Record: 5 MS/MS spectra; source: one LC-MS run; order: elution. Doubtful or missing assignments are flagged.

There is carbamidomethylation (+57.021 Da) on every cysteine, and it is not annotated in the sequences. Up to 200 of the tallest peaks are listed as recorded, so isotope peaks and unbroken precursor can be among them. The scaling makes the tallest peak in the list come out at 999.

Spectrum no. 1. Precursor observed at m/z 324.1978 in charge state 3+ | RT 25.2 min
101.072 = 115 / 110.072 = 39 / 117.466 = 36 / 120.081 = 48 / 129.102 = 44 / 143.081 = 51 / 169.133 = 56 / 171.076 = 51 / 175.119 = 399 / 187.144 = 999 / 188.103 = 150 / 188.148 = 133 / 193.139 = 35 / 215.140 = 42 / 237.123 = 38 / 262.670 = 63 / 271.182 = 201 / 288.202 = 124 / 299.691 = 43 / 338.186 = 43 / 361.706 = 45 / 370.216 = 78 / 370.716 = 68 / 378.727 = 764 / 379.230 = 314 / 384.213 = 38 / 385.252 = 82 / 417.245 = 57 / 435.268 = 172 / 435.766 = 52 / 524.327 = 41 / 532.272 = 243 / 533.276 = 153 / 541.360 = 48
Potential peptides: {"TINTPLRR": "medium"}
Ions assigned:
- y1, 175.119
- a2, 187.144
- a2+i, 188.148
- b2, 215.140
- y4-17(2+), 262.670
- y4(2+), 271.182
- y6-17(2+), 370.216
- y6-17(2+)+i, 370.716
- y6(2+), 378.727
- y6(2+)+i, 379.230
- y7(2+), 435.268
- y7(2+)+i, 435.766
- y4-17, 524.327
- y4, 541.360

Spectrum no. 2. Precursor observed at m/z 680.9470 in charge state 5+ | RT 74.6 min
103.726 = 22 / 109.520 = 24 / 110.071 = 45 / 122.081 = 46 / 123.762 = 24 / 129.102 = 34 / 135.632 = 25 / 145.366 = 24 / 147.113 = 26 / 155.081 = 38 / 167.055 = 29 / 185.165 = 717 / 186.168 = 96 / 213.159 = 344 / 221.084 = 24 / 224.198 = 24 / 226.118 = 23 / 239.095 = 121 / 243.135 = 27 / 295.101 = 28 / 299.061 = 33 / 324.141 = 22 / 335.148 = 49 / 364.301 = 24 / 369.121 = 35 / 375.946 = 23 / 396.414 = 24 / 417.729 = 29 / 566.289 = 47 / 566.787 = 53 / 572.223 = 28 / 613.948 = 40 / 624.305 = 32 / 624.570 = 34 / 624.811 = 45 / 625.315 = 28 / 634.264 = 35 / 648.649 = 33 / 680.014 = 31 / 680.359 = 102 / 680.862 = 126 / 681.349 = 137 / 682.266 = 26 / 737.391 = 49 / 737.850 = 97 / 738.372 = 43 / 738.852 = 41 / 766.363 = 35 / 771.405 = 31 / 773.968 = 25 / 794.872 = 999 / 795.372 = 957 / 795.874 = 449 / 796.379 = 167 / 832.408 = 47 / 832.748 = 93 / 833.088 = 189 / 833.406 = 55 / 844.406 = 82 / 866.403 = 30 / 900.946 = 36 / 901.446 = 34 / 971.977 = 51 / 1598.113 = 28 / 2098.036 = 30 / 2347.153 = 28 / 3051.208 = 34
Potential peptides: not identified

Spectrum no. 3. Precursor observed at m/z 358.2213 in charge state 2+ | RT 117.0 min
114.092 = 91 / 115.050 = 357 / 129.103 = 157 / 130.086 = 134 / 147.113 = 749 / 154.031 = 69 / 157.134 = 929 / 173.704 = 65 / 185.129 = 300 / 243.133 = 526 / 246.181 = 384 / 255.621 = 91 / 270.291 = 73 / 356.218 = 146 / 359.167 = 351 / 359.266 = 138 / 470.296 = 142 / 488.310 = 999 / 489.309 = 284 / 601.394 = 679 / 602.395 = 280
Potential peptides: {"GGIEIVK": "medium"}
Ions assigned:
- b2, 115.050
- y1-18, 129.103
- y1-17, 130.086
- y1, 147.113
- internal IE, 243.133
- y2, 246.181
- internal IEI, 356.218
- y4-18, 470.296
- y4, 488.310
- y4+i, 489.309
- y5, 601.394
- y5+i, 602.395

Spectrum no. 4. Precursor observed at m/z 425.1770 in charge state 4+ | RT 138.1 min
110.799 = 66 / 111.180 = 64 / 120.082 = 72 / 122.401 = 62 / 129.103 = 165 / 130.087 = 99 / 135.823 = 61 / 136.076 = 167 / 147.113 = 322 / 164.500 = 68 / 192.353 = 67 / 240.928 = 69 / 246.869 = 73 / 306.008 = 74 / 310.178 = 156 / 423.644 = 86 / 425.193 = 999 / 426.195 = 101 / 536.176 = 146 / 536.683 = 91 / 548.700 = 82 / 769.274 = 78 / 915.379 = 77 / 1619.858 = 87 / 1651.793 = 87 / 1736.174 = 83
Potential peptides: unidentified

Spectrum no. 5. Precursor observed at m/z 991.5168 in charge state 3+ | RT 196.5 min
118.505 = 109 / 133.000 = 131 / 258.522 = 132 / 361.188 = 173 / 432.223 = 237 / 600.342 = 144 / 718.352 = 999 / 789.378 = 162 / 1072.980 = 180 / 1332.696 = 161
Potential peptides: {"VQM[Oxidation]TLERERRLLLQQSQEQWQEK": "low"}
Ions assigned:
- b6, 718.352

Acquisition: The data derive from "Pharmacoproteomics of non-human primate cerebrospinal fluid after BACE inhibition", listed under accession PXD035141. Species of origin: Macaca mulatta. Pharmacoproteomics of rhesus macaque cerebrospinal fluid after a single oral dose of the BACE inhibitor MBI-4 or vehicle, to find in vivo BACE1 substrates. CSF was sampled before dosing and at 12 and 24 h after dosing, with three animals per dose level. The protease here was trypsin. Mass spectrometer: Q Exactive. Fragmentation method: HCD.